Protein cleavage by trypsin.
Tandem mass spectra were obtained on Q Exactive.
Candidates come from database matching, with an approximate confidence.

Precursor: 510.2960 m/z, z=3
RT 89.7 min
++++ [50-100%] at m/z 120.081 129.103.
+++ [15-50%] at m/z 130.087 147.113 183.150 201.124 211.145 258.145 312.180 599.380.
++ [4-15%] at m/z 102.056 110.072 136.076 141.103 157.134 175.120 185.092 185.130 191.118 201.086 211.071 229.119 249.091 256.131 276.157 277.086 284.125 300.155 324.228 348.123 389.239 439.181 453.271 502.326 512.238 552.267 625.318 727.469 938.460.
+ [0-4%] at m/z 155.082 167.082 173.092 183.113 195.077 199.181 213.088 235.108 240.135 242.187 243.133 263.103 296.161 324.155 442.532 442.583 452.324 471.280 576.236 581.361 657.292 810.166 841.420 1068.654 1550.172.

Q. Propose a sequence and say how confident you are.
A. M(+15.99)EAIDILKPLLEK (99%)

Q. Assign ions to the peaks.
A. 147.113 is y1; 276.157 is y2; 389.239 is y3; 502.326 is y4; 599.380 is y5; 727.469 is y6; 1068.654 is y9; 277.086 is b2; 348.123 is b3; 576.236 is b5; 129.103 is y1-H2O; 130.087 is y1-NH3; 258.145 is y2-H2O; 581.361 is y5-H2O; 213.088 is b2-CH4SO; 284.125 is b3-CH4SO; 512.238 is b5-CH4SO; 625.318 is b6-CH4SO; 249.091 is a2; 300.155 is internal AID; 324.228 is internal PLL; 452.324 is internal ILKP; 453.271 is internal PLLE; 102.056 is E immonium

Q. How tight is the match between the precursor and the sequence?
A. The calculated m/z is 510.2933, so the error is +5.2 ppm.

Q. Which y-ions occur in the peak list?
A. y1, y2, y3, y4, y5, y6 and y9.